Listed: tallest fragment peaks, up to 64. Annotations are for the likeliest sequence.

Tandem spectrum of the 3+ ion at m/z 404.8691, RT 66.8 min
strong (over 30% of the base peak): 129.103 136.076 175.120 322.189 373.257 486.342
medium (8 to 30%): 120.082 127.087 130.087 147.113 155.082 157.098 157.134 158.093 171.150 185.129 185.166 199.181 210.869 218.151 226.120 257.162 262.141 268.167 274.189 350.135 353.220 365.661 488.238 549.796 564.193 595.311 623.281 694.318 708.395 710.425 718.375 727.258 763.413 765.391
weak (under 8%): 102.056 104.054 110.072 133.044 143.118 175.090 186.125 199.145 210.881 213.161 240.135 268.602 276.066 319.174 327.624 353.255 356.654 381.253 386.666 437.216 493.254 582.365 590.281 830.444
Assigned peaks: 133.044 = a(1), 136.076 = imm. Y, 158.093 = y(1)-NH3, 175.120 = y(1), 257.162 = y(2)-NH3, 274.189 = y(2), 373.257 = y(3), 486.342 = y(4), 564.193 = b(4), 727.258 = b(5)
Leading candidate: C(cam)KDC(cam)YIVVR - firm
Modifications: carbamidomethylation on C1 and carbamidomethylation on C4
Calculated monoisotopic mass: 1211.5791 Da
Backbone bonds with an ion: 5 of 8
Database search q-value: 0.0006
Protein match: Ribosomal protein (mRpL36, Q9I7Q9)
Position in protein: 80-88
Organism: Drosophila melanogaster
Precursor neutral mass: 1211.585 Da

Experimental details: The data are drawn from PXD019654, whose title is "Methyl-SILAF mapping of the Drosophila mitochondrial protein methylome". Sample: Drosophila melanogaster. The proteins underwent trypsin digestion. Fragmentation type: HCD.